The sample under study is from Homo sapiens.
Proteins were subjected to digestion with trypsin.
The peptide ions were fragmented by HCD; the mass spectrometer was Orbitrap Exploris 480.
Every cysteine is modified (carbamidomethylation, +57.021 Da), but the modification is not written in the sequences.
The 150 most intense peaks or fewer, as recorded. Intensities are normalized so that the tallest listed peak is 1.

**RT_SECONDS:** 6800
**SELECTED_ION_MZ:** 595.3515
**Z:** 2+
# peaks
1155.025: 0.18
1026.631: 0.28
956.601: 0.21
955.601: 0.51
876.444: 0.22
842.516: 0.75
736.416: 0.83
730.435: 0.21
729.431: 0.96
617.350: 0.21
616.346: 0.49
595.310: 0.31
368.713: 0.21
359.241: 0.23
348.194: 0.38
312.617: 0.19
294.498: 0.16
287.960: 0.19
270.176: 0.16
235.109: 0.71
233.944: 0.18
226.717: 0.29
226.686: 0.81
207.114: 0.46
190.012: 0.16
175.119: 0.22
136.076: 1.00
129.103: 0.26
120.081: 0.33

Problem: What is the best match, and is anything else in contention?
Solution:
#1 YALLLQELAR (very strong, 99%)

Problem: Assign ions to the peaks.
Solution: 175.119 is y1+, 359.241 is y3+, 616.346 is y5+, 729.431 is y6+, 842.516 is y7+, 955.601 is y8+, 1026.631 is y9+, 235.109 is b2+, 348.194 is b3+, 207.114 is a2+, 136.076 is Y immonium, 617.350 is y5+ M+1, 730.435 is y6+ M+1, 956.601 is y8+ M+1

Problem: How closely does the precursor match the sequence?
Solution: Error in ppm: +1.5 (calculated m/z 595.3506).

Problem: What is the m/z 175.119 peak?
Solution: It is y1+ at m/z 175.119: the last residue (R), charge 1+.

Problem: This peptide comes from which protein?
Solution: Puratrophin-1 (PLEKHG4, Q58EX7), residues 870 to 879.

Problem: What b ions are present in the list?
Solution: b2 and b3.